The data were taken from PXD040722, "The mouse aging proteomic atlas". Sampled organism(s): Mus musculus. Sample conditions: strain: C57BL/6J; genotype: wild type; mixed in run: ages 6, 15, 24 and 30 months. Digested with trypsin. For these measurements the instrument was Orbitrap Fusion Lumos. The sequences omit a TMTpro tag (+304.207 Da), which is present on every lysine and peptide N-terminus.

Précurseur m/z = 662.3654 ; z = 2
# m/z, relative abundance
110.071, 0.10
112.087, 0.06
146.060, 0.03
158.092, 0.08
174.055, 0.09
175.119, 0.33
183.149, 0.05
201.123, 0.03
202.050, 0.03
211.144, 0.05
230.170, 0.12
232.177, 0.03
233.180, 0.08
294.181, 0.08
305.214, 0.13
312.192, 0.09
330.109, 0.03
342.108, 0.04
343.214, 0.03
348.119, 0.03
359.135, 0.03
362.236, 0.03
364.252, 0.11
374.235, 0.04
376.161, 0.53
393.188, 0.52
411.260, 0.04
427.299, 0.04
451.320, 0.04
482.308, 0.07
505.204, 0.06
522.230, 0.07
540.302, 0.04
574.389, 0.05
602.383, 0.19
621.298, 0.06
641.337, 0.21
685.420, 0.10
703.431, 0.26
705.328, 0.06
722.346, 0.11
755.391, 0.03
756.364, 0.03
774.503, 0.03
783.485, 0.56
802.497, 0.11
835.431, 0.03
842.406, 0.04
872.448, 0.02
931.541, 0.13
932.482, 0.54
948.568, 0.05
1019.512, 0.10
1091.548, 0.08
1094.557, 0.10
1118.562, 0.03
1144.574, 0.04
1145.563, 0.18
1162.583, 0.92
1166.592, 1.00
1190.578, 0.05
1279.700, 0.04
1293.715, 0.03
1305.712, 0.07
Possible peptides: {"SPITVEW(diox)R": "probable"}
PTMs: dioxidation on W7
Molecular formula: C53[13C]7H95N13[15N]2O18
Calculated monoisotopic mass: 1322.7155 Da
Explained intensity: 45%
Backbone bonds with an ion: 7 of 7
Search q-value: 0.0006
Neutral mass: 1322.716 Da
Residues whose order the peaks leave open: none
Peak annotations:
ion	m/z
y1	175.119
y2	393.188
y3	522.230
y4	621.298
y5	722.346
y6	835.431
y7	932.482
b3	602.383
b4	703.431
b5	802.497
b6	931.541
y1-NH3	158.092
y2-NH3	376.161
y3-NH3	505.204
b4-H2O	685.420
a1	364.252
a3	574.389
a5	774.503
internal-PIT-H2O	294.181
internal-PIT	312.192
internal-PITV	411.260
internal-PITVE	540.302
R-NH3 immonium	112.087
tag ion	305.214